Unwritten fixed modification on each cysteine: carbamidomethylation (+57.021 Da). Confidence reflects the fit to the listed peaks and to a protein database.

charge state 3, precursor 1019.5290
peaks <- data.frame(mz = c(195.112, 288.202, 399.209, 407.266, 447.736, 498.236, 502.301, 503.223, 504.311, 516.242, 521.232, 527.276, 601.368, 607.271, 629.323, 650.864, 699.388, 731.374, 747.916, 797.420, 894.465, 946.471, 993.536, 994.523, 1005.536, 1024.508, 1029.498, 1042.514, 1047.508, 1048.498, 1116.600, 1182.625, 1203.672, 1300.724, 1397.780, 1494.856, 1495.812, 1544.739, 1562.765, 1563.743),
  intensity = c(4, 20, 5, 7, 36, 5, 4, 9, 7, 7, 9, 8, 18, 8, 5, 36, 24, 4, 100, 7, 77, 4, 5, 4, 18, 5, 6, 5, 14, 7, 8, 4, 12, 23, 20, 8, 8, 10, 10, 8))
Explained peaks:
* 288.202 = y2+
* 629.323 = y5+
* 797.420 = y7+
* 399.209 = y7++
* 894.465 = y8+
* 447.736 = y8++
* 993.536 = y9+
* 1203.672 = y11+
* 1300.724 = y12+
* 650.864 = y12++
* 1397.780 = y13+
* 699.388 = y13++
* 747.916 = y14++
* 1005.536 = y19++
* 521.232 = b6+
* 731.374 = b8+
* 946.471 = b10+
* 1047.508 = b11+
* 1562.765 = b16+
* 503.223 = b6-H2O+
* 1029.498 = b11-H2O+
* 1544.739 = b16-H2O+
* 195.112 = internal PP
* 407.266 = internal PPLV
* 502.301 = internal PPPPL
* 516.242 = internal PPSFS
* 601.368 = internal PPPPLV
* 607.271 = internal PPAPED
Best hit: ASGSFAPISQTPPSFSPPPPLVPPAPEDLR (90%)
PTMs: none
Elemental formula: C141H214N34O42
Calculated mass: 3055.5655 Da
Mass error: -0.1 ppm
Intensity explained: 87%
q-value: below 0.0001
Source protein: Sorbin and SH3 domain-containing protein 1 (SORBS1, Q9BX66)
Location: 227-256
Precursor neutral mass: 3055.565 Da
Residues the ladder does not order: A1-A6, P7-I8, S9-Q10, P12-S16, P20-L21, P24-A25, P26-D28, L29-R30

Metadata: Organism(s): Homo sapiens. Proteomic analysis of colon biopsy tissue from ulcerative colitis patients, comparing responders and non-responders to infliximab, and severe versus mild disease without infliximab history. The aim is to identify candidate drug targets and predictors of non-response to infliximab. For digestion, trypsin was used. Acquisition details: instrument Orbitrap Exploris 480, fragmentation HCD.